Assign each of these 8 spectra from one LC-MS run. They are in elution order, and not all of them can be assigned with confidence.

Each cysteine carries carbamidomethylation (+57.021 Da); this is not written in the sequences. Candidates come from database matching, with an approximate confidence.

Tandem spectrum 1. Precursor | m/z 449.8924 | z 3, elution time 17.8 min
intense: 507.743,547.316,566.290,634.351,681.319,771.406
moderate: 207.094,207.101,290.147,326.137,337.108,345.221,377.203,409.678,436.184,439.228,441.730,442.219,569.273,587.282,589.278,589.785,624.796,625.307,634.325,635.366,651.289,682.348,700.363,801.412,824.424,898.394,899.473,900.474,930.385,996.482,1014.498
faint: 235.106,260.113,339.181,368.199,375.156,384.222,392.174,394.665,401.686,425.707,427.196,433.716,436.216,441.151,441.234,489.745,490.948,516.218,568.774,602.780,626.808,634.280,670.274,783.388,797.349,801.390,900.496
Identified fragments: 345.221 y(3) | 547.316 y(5) | 634.351 y(6) | 771.406 y(7) | 899.473 y(9) | 1014.498 y(10) | 507.743 y(10)(2+) | 589.278 y(11)(2+) | 624.796 y(12)(2+) | 587.282 b(12)(2+) | 377.203 y(7)-H2O(2+) | 824.424 y(8)-H2O | 441.234 y(9)-H2O(2+) | 441.730 y(9)-NH3(2+) | 996.482 y(10)-H2O | 392.174 b(8)-H2O(2+) | 235.106 internal-AY | 900.474 y(9) M+1
Proposed peptide: VAYDGAHSTTIGR (prob. 99%)
Mods: none; Protein: GumN superfamily protein (CCNA_03815, A0A0H3CEF6)

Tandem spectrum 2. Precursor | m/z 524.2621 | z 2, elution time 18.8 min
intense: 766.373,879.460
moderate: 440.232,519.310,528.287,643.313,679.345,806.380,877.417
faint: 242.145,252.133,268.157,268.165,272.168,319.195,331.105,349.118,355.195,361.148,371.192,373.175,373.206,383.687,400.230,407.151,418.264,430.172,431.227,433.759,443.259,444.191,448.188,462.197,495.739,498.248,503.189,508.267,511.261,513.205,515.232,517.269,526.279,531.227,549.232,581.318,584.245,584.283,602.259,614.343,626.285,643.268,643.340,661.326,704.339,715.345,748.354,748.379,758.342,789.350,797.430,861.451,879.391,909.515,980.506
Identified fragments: 272.168 y(2) | 400.230 y(3) | 528.287 y(4) | 643.313 y(5) | 806.380 y(6) | 877.417 y(7) | 242.145 b(3) | 511.261 y(4)-NH3 | 626.285 y(5)-NH3 | 789.350 y(6)-NH3 | 758.342 b(7)-H2O
Proposed peptide: GLAYDQQPR (prob. 99%)
Mods: none; Protein: TolB protein (CCNA_00115, A0A0H3C2S9)

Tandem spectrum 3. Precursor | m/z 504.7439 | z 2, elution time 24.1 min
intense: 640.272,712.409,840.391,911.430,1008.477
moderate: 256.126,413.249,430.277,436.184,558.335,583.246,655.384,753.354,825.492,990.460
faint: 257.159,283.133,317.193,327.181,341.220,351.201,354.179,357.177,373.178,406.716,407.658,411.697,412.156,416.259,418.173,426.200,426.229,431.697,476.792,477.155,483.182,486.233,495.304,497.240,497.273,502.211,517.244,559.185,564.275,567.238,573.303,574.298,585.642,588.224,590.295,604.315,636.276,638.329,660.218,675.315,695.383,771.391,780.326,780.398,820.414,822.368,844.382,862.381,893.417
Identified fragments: 436.184 y(3) | 583.246 y(4) | 640.272 y(5) | 753.354 y(6) | 840.391 y(7) | 911.430 y(8) | 256.126 b(3) | 426.229 b(5) | 573.303 b(6) | 862.381 b(8) | 418.173 y(3)-H2O | 822.368 y(7)-H2O | 411.697 y(7)-H2O(2+) | 893.417 y(8)-H2O | 351.201 b(4)-H2O | 844.382 b(8)-H2O | 1008.477 parent
Proposed peptide: PASIGFCEK (prob. 99%)
Mods: only the fixed ones; Protein: Pyruvate, phosphate dikinase (CCNA_01538, A0A0H3C7L8)

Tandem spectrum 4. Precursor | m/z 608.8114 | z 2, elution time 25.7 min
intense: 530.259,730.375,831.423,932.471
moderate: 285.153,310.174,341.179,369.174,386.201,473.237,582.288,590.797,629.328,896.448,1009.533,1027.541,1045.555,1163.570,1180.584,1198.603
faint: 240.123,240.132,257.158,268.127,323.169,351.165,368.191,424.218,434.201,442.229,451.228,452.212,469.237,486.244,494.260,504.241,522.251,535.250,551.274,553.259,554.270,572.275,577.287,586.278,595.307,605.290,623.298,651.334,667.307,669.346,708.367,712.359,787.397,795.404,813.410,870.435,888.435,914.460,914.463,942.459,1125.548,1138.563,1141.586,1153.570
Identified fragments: 310.174 y(2) | 473.237 y(3) | 530.259 y(4) | 629.328 y(5) | 730.375 y(6) | 831.423 y(7) | 932.471 y(8) | 1045.555 y(9) | 285.153 b(3) | 386.201 b(4) | 712.359 y(6)-H2O | 813.410 y(7)-H2O | 914.463 y(8)-H2O | 1027.541 y(9)-H2O | 1141.586 y(10)-H2O | 268.127 b(3)-NH3 | 368.191 b(4)-H2O | 369.174 b(4)-NH3 | 469.237 b(5)-H2O | 669.346 b(7)-H2O | 257.158 a(3)
Proposed peptide: GNLTTTVGYYK (prob. 99%)
Mods: none; Protein: TonB-dependent receptor (CCNA_03248, A0A0H3CB68)

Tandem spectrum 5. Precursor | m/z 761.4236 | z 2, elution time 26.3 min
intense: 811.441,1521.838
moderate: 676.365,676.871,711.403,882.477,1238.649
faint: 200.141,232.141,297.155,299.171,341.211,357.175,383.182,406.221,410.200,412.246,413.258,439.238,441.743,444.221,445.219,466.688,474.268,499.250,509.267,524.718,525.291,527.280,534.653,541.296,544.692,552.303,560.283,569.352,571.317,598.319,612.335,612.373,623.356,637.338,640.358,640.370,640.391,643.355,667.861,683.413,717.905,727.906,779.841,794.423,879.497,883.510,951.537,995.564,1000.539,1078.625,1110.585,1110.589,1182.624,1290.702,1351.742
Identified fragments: 232.141 y(2) | 444.221 y(4) | 643.355 y(6) | 811.441 y(8) | 406.221 y(8)(2+) | 882.477 y(9) | 441.743 y(9)(2+) | 995.564 y(10) | 1110.589 y(11) | 1238.649 y(13) | 1351.742 y(14) | 676.365 y(14)(2+) | 527.280 b(6) | 640.370 b(7) | 711.403 b(8) | 879.497 b(10) | 1078.625 b(12) | 1290.702 b(14) | 794.423 y(8)-NH3 | 667.861 y(14)-NH3(2+) | 509.267 b(6)-H2O | 637.338 b(14)-NH3(2+) | 612.373 a(7) | 683.413 a(8) | 1521.838 parent | 200.141 internal-AK | 357.175 internal-IGAD | 676.871 y(14)(2+) M+1
Proposed peptide: AVIGADLAPAAKPDGR (prob. 99%)
Mods: none; Protein: Phosphoglycolate phosphatase (gph, Q9A5Z2)

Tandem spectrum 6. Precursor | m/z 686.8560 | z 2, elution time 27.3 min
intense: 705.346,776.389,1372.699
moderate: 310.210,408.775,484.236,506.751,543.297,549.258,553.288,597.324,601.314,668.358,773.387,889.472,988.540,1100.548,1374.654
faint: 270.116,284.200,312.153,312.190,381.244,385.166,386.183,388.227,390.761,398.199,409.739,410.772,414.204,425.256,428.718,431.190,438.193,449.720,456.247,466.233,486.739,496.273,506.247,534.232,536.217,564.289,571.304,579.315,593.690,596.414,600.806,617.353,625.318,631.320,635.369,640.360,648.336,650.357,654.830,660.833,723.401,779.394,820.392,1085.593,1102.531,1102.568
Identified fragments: 549.258 y(5) | 648.336 y(6) | 705.346 y(7) | 776.389 y(8) | 889.472 y(9) | 988.540 y(10) | 1085.593 y(11) | 543.297 y(11)(2+) | 600.806 y(12)(2+) | 385.166 b(4) | 484.236 b(5) | 597.324 b(6) | 668.358 b(7) | 431.190 y(4)-NH3 | 466.233 b(5)-H2O | 579.315 b(6)-H2O | 650.357 b(7)-H2O | 640.360 a(7) | 1372.699 parent | 310.210 internal-PVI | 312.153 internal-DPV
Proposed peptide: ATDPVIAGVTADSR (prob. 99%)
Mods: none; Protein: UDP-N-acetylmuramoyl-L-alanyl-D-glutamate--2,6-diaminopimelate ligase (murE, Q9A595)

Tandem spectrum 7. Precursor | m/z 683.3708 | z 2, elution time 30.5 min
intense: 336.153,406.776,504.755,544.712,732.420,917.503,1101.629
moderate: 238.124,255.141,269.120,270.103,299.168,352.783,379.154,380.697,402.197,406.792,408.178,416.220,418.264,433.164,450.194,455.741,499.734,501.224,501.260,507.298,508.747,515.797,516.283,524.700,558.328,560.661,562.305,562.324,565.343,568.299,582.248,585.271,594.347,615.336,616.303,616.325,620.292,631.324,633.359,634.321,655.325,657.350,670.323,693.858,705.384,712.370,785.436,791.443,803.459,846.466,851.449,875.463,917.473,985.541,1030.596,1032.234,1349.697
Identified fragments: 418.264 y(4) | 633.359 y(6) | 732.420 y(7) | 803.459 y(8) | 917.503 y(9) | 1030.596 y(10) | 515.797 y(10)(2+) | 1101.629 y(11) | 336.153 b(3) | 634.321 b(6) | 615.336 y(6)-H2O | 616.325 y(6)-NH3 | 616.303 b(6)-H2O | 402.197 internal-VQSS
Proposed peptide: TYAINAVQSSLAK (prob. 99%)
Mods: none; Protein: TonB accessory protein exbB (exbB, A0A0H3CAE9)

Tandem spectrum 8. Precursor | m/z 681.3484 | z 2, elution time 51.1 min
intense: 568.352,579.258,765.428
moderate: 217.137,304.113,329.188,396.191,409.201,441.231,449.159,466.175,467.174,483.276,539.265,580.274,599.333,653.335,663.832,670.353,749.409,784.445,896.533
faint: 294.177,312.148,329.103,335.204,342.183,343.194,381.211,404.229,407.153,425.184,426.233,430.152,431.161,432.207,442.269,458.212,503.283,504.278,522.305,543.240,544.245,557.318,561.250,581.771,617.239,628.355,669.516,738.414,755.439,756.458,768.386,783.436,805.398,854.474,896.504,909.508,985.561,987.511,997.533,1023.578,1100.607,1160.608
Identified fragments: 466.175 y(5) | 579.258 y(6) | 426.233 b(4) | 670.353 b(6) | 783.436 b(7) | 896.533 b(8) | 304.113 y(3)-H2O | 561.250 y(6)-H2O | 312.148 b(3)-NH3 | 409.201 b(4)-NH3 | 653.335 b(6)-NH3 | 765.428 b(7)-H2O | 755.439 a(7) | 342.183 internal-PIM | 568.352 internal-PIMIL
Proposed peptide: INTPIMILSGSSE (prob. 75%)

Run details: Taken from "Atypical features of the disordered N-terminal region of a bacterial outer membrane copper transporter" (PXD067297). The origin of the sample is Caulobacter vibrioides NA1000. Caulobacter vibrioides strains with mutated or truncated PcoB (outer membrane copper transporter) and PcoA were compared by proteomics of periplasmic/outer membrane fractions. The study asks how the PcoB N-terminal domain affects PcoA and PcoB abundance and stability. The sample: strain: NA1000; medium: PYE. The protein sample was treated with trypsin for digestion. Spectra were acquired on timsTOF Pro.